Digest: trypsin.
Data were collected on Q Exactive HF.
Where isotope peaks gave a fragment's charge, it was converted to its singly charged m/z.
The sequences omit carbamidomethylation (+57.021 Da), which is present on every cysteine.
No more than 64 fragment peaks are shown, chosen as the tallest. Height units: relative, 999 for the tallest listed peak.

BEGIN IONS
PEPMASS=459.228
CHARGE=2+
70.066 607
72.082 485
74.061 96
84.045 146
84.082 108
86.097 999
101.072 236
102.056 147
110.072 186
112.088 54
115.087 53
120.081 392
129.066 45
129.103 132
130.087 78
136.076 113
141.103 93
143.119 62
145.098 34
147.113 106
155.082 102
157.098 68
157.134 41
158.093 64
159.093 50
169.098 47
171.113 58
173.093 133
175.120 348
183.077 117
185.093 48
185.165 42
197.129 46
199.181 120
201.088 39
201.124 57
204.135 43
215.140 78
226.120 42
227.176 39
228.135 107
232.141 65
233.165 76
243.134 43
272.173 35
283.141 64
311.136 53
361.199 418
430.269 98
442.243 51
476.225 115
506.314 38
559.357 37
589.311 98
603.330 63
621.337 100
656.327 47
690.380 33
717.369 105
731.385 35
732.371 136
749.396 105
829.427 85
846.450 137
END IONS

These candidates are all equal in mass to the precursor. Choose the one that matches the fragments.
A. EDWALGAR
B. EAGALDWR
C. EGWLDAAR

B, EAGALDWR. b and y ions matched: 1 for A, 6 for B and 2 for C.

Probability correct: 99%
Annotated peaks:
84.045  imm E-H2O
86.097  imm L/I
102.056  a1
112.088  imm R-NH3
158.093  y1-NH3
159.093  imm W
173.093  a2
175.120  y1
183.077  b2-H2O
201.088  b2
311.136  b4-H2O
361.199  y2
476.225  y3
589.311  y4
717.369  y6